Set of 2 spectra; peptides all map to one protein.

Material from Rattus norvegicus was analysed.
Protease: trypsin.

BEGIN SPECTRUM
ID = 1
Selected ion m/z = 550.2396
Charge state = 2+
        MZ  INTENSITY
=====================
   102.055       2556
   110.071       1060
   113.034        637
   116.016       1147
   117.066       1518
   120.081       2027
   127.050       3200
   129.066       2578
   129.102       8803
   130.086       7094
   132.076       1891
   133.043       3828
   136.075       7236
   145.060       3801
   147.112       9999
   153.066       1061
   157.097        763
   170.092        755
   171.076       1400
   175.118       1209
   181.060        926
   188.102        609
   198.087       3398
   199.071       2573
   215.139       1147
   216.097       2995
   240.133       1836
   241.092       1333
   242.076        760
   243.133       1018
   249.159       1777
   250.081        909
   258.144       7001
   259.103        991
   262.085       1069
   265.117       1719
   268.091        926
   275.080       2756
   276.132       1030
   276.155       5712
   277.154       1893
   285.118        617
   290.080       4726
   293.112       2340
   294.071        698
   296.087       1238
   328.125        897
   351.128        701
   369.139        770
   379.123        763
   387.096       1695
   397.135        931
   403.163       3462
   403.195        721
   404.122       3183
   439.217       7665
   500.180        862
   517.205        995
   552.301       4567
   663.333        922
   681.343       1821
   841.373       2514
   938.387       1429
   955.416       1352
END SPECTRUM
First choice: (carb)-TNC(cam)ELYEK, probability 90%
Ion assignments:
m/z 147.112: y1
m/z 129.102: y1-18
m/z 439.217: y3
m/z 136.075: Y immonium
m/z 130.086: y1-17
m/z 258.144: y2-18
m/z 276.155: y2
m/z 290.080: int C(cam)E
m/z 552.301: y4
m/z 133.043: C(cam) immonium
m/z 145.060: b1
m/z 403.163: int C(cam)EL
m/z 404.122: int NC(cam)E
m/z 275.080: int NC(cam)
m/z 102.055: E immonium
m/z 841.373: y6
m/z 293.112: int YE
m/z 277.154: int LY
m/z 681.343: y5
m/z 249.159: int LY-28
m/z 265.117: int YE-28
m/z 117.066: a1
m/z 938.387: y7-17
m/z 955.416: y7
m/z 241.092: b2-18
m/z 215.139: int EL-28
m/z 262.085: int C(cam)E-28
m/z 243.133: int EL
m/z 517.205: int NC(cam)EL
m/z 259.103: b2
m/z 663.333: y5-18
m/z 242.076: b2-17

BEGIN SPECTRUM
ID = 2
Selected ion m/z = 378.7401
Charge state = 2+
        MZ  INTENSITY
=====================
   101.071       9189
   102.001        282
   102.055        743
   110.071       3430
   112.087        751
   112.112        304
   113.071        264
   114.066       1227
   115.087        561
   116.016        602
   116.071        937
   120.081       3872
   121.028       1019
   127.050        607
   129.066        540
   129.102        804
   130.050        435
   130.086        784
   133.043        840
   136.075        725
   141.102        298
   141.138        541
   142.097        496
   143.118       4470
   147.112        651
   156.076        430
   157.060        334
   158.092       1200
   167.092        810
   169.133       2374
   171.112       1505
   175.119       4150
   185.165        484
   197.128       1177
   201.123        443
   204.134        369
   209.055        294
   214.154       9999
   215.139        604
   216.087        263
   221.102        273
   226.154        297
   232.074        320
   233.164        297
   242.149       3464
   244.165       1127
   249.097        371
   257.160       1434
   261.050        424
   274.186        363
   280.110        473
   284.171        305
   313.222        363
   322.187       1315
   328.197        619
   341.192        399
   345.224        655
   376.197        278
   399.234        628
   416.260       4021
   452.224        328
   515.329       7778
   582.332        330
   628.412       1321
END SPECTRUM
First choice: (cam)-ALVAAVR, probability 90%
Ion assignments:
m/z 214.154: a2
m/z 101.071: a1
m/z 515.329: y5
m/z 143.118: int VA-28
m/z 175.119: y1
m/z 416.260: y4
m/z 242.149: b2
m/z 171.112: int VA
m/z 257.160: y2-17
m/z 628.412: y6
m/z 158.092: y1-17
m/z 112.087: R-17 immonium
m/z 345.224: y3
m/z 399.234: y4-17
m/z 328.197: y3-17
m/z 129.066: b1
m/z 274.186: y2
m/z 313.222: a3

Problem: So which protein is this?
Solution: Albumin (Alb, P02770).

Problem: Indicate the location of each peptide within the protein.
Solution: ALVAAVR (213-219), TNCELYEK (414-421).

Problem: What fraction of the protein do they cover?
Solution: covered=15; length=608 residues; coverage=2%